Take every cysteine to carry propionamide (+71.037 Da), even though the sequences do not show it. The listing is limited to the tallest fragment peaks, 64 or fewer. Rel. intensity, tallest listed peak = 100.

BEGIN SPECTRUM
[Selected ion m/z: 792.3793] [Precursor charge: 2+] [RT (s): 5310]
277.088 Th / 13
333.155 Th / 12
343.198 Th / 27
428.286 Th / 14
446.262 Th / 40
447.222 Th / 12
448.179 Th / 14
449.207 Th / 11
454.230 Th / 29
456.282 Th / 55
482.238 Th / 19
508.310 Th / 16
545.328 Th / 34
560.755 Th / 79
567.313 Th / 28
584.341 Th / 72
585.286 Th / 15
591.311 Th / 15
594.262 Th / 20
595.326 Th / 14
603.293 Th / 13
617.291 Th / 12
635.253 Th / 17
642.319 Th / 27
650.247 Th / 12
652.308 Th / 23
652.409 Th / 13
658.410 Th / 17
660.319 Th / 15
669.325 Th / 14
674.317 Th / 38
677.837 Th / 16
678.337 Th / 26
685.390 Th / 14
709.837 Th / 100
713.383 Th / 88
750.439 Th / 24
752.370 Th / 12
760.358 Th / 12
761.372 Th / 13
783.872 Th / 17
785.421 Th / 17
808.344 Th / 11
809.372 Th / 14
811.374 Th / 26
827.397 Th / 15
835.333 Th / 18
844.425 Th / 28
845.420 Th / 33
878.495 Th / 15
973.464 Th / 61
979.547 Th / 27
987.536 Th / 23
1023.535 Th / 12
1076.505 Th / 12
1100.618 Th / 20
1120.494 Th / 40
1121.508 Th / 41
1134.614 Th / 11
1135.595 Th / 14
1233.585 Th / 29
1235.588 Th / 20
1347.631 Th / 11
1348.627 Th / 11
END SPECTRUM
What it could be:
1. KDVLQEMEM(+15.99)LNAF, probability 99%
Mods: oxidation on M9
Elemental formula: C68H110N16O23S2
Monoisotopic mass: 1582.7371 Da
Cleavages seen: 10 of 12
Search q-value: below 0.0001
From protein: Vesicle-fusing ATPase (NSF, P46459)
Location: 649-661
Precursor neutral mass: 1582.744 Da
Order not fixed by the main ion series: K1-V3
Assigned peaks:
ion	m/z
y3-18	333.155
b3	343.198
a4	428.286
y4-17	447.222
b4	456.282
b9(2+)	560.755
b5-17	567.313
b5	584.341
y5-17	594.262
b10(2+)	617.291
b11(2+)	674.317
a6	685.390
b12(2+)	709.837
b6	713.383
b7-17	827.397
b7	844.425
b8	973.464
b9	1120.494
b10	1233.585
b11	1347.631
b11 13C	1348.627

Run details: The sample is from Homo sapiens. Proteolysis: trypsin. The experiment used timsTOF Pro as its mass spectrometer.